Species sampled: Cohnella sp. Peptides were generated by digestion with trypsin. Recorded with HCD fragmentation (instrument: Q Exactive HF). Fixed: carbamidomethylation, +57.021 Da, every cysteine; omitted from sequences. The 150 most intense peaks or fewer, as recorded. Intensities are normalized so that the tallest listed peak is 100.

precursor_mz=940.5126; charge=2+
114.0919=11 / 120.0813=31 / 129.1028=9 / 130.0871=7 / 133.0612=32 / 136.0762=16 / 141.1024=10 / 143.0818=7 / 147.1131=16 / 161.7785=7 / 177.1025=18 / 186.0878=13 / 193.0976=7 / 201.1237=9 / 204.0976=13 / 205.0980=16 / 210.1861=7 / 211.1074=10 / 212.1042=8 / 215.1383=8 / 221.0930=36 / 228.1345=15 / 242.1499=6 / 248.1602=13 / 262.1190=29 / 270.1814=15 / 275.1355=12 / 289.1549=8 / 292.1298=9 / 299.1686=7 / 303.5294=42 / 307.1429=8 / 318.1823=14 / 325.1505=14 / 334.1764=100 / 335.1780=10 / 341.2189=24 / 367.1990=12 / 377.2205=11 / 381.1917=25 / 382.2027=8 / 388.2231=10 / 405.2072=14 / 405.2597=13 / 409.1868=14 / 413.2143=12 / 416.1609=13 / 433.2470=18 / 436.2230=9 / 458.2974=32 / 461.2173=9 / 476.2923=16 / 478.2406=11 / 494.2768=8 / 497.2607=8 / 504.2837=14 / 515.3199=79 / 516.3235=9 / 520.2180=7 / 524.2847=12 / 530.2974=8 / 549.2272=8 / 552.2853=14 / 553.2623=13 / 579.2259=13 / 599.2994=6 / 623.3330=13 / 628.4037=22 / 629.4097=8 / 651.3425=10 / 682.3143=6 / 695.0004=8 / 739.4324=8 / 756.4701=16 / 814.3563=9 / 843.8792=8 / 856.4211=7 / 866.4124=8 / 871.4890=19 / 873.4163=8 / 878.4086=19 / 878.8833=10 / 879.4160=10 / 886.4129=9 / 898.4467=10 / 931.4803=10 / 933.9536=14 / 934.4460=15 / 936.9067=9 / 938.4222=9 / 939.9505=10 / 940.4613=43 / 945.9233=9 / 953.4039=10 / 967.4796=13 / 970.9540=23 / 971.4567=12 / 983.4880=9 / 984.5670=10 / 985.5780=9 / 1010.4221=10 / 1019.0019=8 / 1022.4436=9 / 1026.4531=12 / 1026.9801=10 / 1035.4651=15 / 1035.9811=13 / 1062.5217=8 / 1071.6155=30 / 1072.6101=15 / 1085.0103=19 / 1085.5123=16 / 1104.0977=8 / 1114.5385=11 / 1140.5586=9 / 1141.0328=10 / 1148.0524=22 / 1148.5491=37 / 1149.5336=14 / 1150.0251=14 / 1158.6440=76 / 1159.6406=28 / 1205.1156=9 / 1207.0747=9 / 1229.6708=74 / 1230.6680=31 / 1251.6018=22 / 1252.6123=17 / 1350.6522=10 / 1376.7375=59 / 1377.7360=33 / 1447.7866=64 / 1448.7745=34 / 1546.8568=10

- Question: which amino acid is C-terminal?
  Lysine, written K.

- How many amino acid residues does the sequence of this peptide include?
  18 residues long.

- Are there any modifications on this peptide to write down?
  The answer is no.

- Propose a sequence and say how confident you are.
  YGLVAFASSLDQIGPLTK (very strong)

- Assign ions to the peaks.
  147.11 y1 | 248.16 y2 | 458.30 y4 | 515.32 y5 | 628.40 y6 | 756.47 y7 | 871.49 y8 | 984.57 y9 | 1071.62 y10 | 1158.64 y11 | 1229.67 y12 | 1376.74 y13 | 1447.79 y14 | 1546.86 y15 | 221.09 b2 | 334.18 b3 | 433.25 b4 | 504.28 b5 | 651.34 b6 | 129.10 y1-H2O | 130.09 y1-NH3 | 739.43 y7-NH3 | 193.10 a2 | 201.12 int SL | 215.14 int LT | 242.15 int QI | 270.18 int GLV | 318.18 int VAF | 341.22 int GLVA | 120.08 immonium F | 136.08 immonium Y | 335.18 b3 M+1 | 516.32 y5 M+1 | 629.41 y6 M+1 | 985.58 y9 M+1 | 1072.61 y10 M+1 | 1159.64 y11 M+1 | 1230.67 y12 M+1 | 1377.74 y13 M+1

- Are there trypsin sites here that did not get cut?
  No missed sites.

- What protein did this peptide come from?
  Glutamyl-tRNA(Gln) amidotransferase subunit A (gatA, A0ABT6TL19, Cohnella hashimotonis), residues 199 to 216.

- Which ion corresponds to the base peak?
  The ion at m/z 334.1764 is b3, corresponding to the first 3 residues (YGL), charge 1+.